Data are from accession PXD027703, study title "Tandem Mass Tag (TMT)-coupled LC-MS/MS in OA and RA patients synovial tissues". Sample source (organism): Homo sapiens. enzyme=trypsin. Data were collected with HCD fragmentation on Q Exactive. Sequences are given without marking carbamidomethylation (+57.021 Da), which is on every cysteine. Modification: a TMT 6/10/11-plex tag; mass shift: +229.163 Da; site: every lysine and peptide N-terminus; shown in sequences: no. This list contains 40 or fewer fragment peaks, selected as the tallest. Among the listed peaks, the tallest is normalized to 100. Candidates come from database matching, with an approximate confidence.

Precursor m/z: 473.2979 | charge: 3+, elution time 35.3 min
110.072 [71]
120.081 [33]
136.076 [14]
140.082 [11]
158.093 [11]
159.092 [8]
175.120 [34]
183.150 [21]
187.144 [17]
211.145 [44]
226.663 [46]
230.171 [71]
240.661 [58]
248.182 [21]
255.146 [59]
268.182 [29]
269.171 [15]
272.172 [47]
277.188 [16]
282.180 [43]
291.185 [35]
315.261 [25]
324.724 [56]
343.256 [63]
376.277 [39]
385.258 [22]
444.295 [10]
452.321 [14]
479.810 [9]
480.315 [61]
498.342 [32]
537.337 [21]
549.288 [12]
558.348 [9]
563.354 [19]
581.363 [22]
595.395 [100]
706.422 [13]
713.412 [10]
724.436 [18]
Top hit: LHTLEPLIPR (high, 99%)
Mods: only the fixed ones
Intensity explained: 70%
Cleavages seen: 9 of 9
From protein: Scaffold protein ILK (ILK, Q13418)
Position in protein: 308-317
Specificity: one end was not made by the enzyme
Order not fixed by the main ion series: none
Annotated peaks: 175.120: y1 | 272.172: y2 | 385.258: y3 | 498.342: y4 | 595.395: y5 | 724.436: y6 | 343.256: b1 | 480.315: b2 | 240.661: b2 2+ | 581.363: b3 | 291.185: b3 2+ | 158.093: y1-NH3 | 255.146: y2-NH3 | 706.422: y6-H2O | 563.354: b3-H2O | 282.180: b3-H2O 2+ | 315.261: a1 | 452.321: a2 | 183.150: internal-PL-CO | 211.145: internal-PL | 110.072: immonium H | 230.171: intact tag